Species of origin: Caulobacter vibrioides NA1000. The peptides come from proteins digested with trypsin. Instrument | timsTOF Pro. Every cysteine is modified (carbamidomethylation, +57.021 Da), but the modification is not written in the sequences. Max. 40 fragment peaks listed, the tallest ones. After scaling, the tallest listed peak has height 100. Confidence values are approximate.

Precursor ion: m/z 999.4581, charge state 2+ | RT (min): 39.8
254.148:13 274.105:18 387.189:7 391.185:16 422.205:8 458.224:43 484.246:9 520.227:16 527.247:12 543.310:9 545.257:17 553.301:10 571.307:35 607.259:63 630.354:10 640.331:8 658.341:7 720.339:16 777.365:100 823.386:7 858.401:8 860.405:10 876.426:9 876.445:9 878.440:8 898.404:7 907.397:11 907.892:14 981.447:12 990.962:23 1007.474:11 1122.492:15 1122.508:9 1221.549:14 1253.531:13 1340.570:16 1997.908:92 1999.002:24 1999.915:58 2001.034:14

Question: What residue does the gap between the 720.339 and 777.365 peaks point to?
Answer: For a gap of 57.026, the match is glycine (G), with residue mass 57.021.

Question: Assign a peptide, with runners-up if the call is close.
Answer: AISADLSSMDMVGLSEDEK (0.99)

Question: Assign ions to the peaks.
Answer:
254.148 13 b3-H2O
274.105 18 internal-SAD
387.189 7 internal-ISAD
391.185 16 y3
422.205 8 ?
458.224 43 b5
484.246 9 ?
520.227 16 y4
527.247 12 ?
543.310 9 ?
545.257 17 ?
553.301 10 b6-H2O
571.307 35 b6
607.259 63 y5
630.354 10 ?
640.331 8 b7-H2O
658.341 7 b7
720.339 16 y6
777.365 100 y7
823.386 7 ?
858.401 8 b9-H2O
860.405 10 ?
876.426 9 b9
876.445 9 ?
878.440 8 ?
898.404 7 y17-H2O(2+)
907.397 11 y17(2+)
907.892 14 y17(2+) M+1
981.447 12 ?
990.962 23 ?
1007.474 11 y9
1122.492 15 b11
1122.508 9 ?
1221.549 14 b12
1253.531 13 y11
1340.570 16 y12
1997.908 92 precursor
1999.002 24 ?
1999.915 58 ?
2001.034 14 ?